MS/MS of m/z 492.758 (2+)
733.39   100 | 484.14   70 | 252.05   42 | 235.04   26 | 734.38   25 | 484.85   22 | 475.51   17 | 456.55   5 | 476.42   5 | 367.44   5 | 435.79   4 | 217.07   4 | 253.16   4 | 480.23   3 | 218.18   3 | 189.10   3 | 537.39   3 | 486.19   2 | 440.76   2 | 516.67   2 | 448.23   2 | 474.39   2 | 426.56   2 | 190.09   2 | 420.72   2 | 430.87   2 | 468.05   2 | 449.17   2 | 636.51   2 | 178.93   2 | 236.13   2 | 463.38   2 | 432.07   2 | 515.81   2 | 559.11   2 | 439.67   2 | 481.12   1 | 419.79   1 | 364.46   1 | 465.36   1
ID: NHPVFQSR (confident)
Mods: none | Calculated mass: 983.4937 Da | Matched intensity: 72% | Bonds covered: 3 of 7 | Protein: Expressed protein (LOC_Os03g08810, Q10QR1) | Order not fixed by the main ion series: P3-V4, F5-R8
Explained peaks:
b2-NH3: 235.04
b2: 252.05
y6++: 367.44
y7++: 435.79
b4: 448.23
prec-H2O++: 484.14
y4: 537.39
y6: 733.39
y6 iso1: 734.38

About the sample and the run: The sample under study is from Oryza sativa. The sample: material: undifferentiated cultured cells; extract: tryptic digest; fraction: IEF fraction 5. Enzyme: trypsin. Spectrometer: LTQ Orbitrap. MS2 resolution: low (0.5 m/z tolerance).